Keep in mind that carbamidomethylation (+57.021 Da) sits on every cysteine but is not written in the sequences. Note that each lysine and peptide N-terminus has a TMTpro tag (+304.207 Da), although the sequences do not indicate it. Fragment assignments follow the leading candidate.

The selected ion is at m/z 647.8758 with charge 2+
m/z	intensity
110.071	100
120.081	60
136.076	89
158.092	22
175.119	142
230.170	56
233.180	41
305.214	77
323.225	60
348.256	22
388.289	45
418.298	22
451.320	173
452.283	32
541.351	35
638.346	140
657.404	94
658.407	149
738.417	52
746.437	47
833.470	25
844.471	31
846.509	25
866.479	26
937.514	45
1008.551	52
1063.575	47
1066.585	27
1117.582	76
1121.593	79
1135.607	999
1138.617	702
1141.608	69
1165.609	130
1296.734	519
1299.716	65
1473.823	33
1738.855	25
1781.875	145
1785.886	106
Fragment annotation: 175.12 y1 +R, 657.40 y6, 452.28 b1 +F, 638.35 b3 +AD, 158.09 y1-NH3, 120.08 F immonium, 305.21 intact tag
Match: FADVQAAIR
How sure: 90%
Mods: only the fixed ones
Mass error: +0.4 ppm
Explained intensity: 12%
Bonds covered: 3 of 8
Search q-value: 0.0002
Precursor neutral mass: 1293.737 Da

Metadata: Sample: Rattus norvegicus. The sample: material: hippocampus; time: aged (70 weeks old at start); tmt mix: ethanol gavage and water gavage rats; fraction: 17. The sample was digested using trypsin. Instrument of acquisition: Q Exactive HF.